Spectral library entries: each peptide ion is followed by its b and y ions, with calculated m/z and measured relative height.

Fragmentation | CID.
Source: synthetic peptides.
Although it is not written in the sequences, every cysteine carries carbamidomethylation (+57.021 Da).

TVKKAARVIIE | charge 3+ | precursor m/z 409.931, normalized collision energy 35
148.060,9 y_1+; 201.123,1 b_2+; 261.145,3 y_2+; 427.782,2 b_8++; 484.324,30 b_9++
514.335,7 y_9++; 540.866,100 b_10++

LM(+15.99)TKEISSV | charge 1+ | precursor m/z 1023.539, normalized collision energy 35
362.174,4 b_3+; 490.269,6 b_4+; 534.277,1 y_5+; 619.312,31 b_5+; 662.372,7 y_6+
732.396,100 b_6+; 763.420,29 y_7+; 819.428,48 b_7+; 906.460,48 b_8+; 910.455,1 y_8+

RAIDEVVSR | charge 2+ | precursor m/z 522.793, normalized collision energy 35
175.119,23 y_1+; 228.146,4 b_2+; 262.151,4 y_2+; 341.230,6 b_3+; 342.687,1 b_6++
361.219,3 y_3+; 392.222,2 b_7++; 409.224,4 y_7++; 435.738,6 b_8++; 444.743,6 y_8++
456.257,100 b_4+; 460.288,42 y_4+; 585.299,21 b_5+; 589.330,100 y_5+; 684.367,15 b_6+
704.357,7 y_6+; 783.436,24 b_7+; 817.441,11 y_7+; 870.468,23 b_8+; 888.479,19 y_8+

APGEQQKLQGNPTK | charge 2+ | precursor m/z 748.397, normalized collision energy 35
248.160,2 y_2+; 345.213,30 y_3+; 355.161,5 b_4+; 443.261,1 y_8++; 459.256,6 y_4+
483.220,6 b_5+; 516.278,31 y_5+; 571.320,4 y_10++; 576.294,3 b_11++; 611.278,9 b_6+
624.820,3 b_12++; 635.841,16 y_11++; 644.336,21 y_6+; 664.352,59 y_12++; 675.344,11 b_13++
712.878,83 y_13++; 739.373,100 b_7+; 757.420,25 y_7+; 852.457,14 b_8+; 885.515,24 y_8+
980.516,26 b_9+; 1013.574,16 y_9+; 1037.537,8 b_10+; 1141.632,12 y_10+; 1151.580,43 b_11+
1270.675,4 y_11+; 1327.696,11 y_12+; 1349.681,2 b_13+

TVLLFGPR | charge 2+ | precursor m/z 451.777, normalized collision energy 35
201.123,38 b_2+; 272.172,5 y_2+; 314.207,20 b_3+; 329.193,35 y_3+; 351.719,10 y_6++
427.292,26 b_4+; 476.262,49 y_4+; 574.360,17 b_5+; 589.346,27 y_5+; 631.381,3 b_6+
702.430,100 y_6+

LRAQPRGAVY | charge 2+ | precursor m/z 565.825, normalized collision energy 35
182.081,59 y_1+; 270.192,20 b_2+; 281.150,9 y_2+; 283.158,12 y_5++; 283.674,4 b_5++
331.685,9 y_6++; 341.230,11 b_3+; 361.725,48 b_6++; 390.235,9 b_7++; 395.714,3 y_7++
409.208,2 y_4+; 425.754,31 b_8++; 431.233,47 y_8++; 469.288,36 b_4+; 475.288,100 b_9++
509.283,14 y_9++; 662.362,53 y_6+; 722.442,2 b_6+; 790.421,16 y_7+; 850.501,2 b_8+
861.458,90 y_8+; 949.569,71 b_9+

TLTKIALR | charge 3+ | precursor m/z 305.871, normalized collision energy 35
180.124,1 y_3++; 215.139,14 b_2+; 236.666,4 y_4++; 288.203,4 y_2+; 351.237,100 y_6++
359.240,5 y_3+; 407.779,12 y_7++; 472.324,5 y_4+

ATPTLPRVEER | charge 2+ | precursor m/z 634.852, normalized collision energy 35
304.162,87 y_2+; 371.193,1 b_4+; 393.217,5 y_6++; 433.204,3 y_3+; 449.759,5 y_7++
484.277,1 b_5+; 532.273,8 y_4+; 548.809,71 y_9++; 581.329,1 b_6+; 599.333,6 y_10++
688.374,1 y_5+; 737.430,3 b_7+; 785.426,9 y_6+; 836.499,3 b_8+; 898.510,1 y_7+
965.541,100 b_9+; 1094.584,27 b_10+; 1096.611,3 y_9+

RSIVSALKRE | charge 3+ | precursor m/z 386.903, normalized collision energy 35
148.060,11 y_1+; 228.650,4 b_4++; 244.140,8 b_2+; 272.166,11 b_5++; 273.174,42 y_4++
304.162,23 y_2+; 307.685,8 b_6++; 308.692,45 y_5++; 352.208,68 y_6++; 357.224,92 b_3+
364.227,15 b_7++; 401.743,11 y_7++; 428.274,21 b_8++; 432.257,100 y_3+; 456.293,60 b_4+
458.285,11 y_8++; 501.801,11 y_9++; 506.325,19 b_9++; 543.325,32 b_5+; 545.341,72 y_4+
614.362,55 b_6+; 616.378,30 y_5+; 703.410,40 y_6+; 727.446,9 b_7+; 802.478,4 y_7+

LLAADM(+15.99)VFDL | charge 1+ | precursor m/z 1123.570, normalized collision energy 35
394.197,2 y_3+; 484.277,2 b_5+; 631.312,11 b_6+; 640.301,7 y_5+; 730.380,45 b_7+
755.328,6 y_6+; 826.365,6 y_7+; 877.449,44 b_8+; 897.402,17 y_8+; 992.476,100 b_9+
1010.486,6 y_9+

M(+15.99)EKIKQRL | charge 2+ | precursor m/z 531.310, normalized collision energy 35
277.085,17 b_2+; 288.203,8 y_2+; 329.224,17 y_5++; 393.271,75 y_6++; 405.180,17 b_3+
416.262,50 y_3+; 457.793,25 y_7++; 465.763,58 b_7++; 518.264,50 b_4+; 544.357,100 y_4+
657.441,100 y_5+; 785.536,42 y_6+

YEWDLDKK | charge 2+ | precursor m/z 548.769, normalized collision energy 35
275.208,38 y_2+; 293.113,38 b_2+; 390.235,6 y_3+; 402.716,11 y_6++; 467.237,7 y_7++
475.716,4 b_7++; 479.193,6 b_3+; 503.319,21 y_4+; 594.219,11 b_4+; 618.346,17 y_5+
707.304,5 b_5+; 804.425,100 y_6+; 822.330,39 b_6+; 933.468,7 y_7+; 950.425,3 b_7+

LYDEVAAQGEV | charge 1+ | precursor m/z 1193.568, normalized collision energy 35
392.182,3 b_3+; 432.209,1 y_4+; 503.246,10 y_5+; 521.224,2 b_4+; 574.283,14 y_6+
620.293,9 b_5+; 673.352,10 y_7+; 691.330,18 b_6+; 762.367,44 b_7+; 802.394,7 y_8+
890.425,68 b_8+; 917.421,6 y_9+; 947.447,25 b_9+; 1076.490,100 b_10+